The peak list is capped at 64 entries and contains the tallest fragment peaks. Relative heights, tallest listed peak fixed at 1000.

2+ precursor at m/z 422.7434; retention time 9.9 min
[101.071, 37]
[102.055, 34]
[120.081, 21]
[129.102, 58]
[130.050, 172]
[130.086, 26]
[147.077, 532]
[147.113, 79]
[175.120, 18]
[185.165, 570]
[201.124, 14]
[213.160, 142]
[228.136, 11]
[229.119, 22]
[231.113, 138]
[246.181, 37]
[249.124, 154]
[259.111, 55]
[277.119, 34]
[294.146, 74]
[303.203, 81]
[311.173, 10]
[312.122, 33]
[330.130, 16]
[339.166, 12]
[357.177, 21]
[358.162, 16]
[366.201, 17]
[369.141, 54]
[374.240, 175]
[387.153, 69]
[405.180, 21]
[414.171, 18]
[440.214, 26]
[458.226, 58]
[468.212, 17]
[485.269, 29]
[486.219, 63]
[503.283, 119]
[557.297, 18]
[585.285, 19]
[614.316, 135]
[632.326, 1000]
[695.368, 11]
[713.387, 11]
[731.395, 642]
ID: IVEEAGVK 99%
Mods: none | Molecular formula: C37H65N9O13 | Theoretical neutral mass: 843.4702 Da | Precursor mass error: +2.4 ppm | Matched intensity: 68% | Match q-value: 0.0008 | Source protein: H(2)-forming methylenetetrahydromethanopterin dehydrogenase related protein (hmdII, Q6LWJ3) | Position in protein: 63-70 | Taxon: Methanococcus maripaludis
Peak labels: 147.113 is y1, 246.181 is y2, 303.203 is y3, 374.240 is y4, 503.283 is y5, 632.326 is y6, 731.395 is y7, 366.201 is y7++, 213.160 is b2, 129.102 is y1-H2O, 130.086 is y1-NH3, 485.269 is y5-H2O, 614.316 is y6-H2O, 713.387 is y7-H2O, 185.165 is a2, 201.124 is internal VE-CO, 228.136 is internal AGV, 229.119 is internal VE, 312.122 is internal EEA-H2O, 330.130 is internal EEA, 357.177 is internal EAGV, 358.162 is internal VEE, 387.153 is internal EEAG, 102.055 is imm E

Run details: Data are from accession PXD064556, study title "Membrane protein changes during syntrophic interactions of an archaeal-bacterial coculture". The study covers Nitratidesulfovibrio vulgaris str. Hildenborough and Methanococcus maripaludis S2. Digestion enzyme: trypsin. Run on Orbitrap Exploris 480, fragmented with HCD.